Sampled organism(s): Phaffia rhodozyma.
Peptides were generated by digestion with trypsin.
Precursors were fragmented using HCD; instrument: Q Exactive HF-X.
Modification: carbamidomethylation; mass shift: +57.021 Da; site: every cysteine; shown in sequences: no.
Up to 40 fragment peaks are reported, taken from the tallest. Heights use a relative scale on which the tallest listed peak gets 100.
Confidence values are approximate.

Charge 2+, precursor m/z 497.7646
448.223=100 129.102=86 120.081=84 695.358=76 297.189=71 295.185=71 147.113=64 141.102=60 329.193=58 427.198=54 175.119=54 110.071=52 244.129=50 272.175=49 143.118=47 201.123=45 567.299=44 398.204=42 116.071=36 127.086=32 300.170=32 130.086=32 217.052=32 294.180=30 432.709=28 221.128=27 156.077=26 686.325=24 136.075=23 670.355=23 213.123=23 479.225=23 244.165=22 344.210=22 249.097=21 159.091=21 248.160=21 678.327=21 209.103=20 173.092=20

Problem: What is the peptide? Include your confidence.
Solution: LWQTHPGR
Probability correct: 95%

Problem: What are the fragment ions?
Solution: y6 at 695.358; y3 at 329.193; y1 at 175.119; imm(H) at 110.071; a2 at 272.175; y5 at 567.299; b2 at 300.170; y7-17^2+ at 432.709; imm(W) at 159.091; y6-17 at 678.327

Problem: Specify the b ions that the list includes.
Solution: b2.